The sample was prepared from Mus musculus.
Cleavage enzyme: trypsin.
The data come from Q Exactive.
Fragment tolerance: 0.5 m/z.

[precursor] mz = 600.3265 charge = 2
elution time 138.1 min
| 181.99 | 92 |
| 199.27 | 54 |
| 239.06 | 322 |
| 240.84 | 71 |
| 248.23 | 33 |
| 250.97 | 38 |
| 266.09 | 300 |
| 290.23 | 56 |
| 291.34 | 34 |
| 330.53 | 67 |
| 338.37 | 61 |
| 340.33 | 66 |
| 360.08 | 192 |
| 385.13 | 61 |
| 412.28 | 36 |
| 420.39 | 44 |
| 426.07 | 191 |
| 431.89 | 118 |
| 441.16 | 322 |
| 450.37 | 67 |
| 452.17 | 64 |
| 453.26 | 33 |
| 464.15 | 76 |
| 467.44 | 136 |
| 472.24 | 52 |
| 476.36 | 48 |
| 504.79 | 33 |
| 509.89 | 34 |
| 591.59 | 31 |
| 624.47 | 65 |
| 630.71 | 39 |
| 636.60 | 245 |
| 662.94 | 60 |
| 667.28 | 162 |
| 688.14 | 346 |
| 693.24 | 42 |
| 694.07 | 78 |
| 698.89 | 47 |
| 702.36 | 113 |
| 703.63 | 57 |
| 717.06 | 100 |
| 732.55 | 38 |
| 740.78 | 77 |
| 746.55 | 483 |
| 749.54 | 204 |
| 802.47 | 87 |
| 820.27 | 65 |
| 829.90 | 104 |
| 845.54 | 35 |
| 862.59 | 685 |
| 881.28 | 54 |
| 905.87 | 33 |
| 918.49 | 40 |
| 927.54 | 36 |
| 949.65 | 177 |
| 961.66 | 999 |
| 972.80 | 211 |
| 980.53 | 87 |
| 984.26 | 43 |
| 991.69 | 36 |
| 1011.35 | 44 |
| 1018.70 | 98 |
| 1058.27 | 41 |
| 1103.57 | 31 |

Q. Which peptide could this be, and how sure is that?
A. NLDHGVLLVGY
Confidence: confident

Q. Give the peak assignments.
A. 181.99 y1+, 239.06 y2+, 338.37 y3+, 972.80 y9+, 636.60 b6+, 749.54 b7+, 862.59 b8+, 431.89 b8++, 961.66 b9+, 1018.70 b10+, 732.55 b7-NH3+, 845.54 b8-NH3+, 591.59 precursor-H2O++

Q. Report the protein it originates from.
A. Procathepsin L (Ctsl, P06797), residues 273 to 283.

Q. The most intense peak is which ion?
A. Identity of m/z 961.66: b9+ - the first 9 residues (NLDHGVLLV), charge 1+.

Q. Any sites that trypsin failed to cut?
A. No missed cleavages.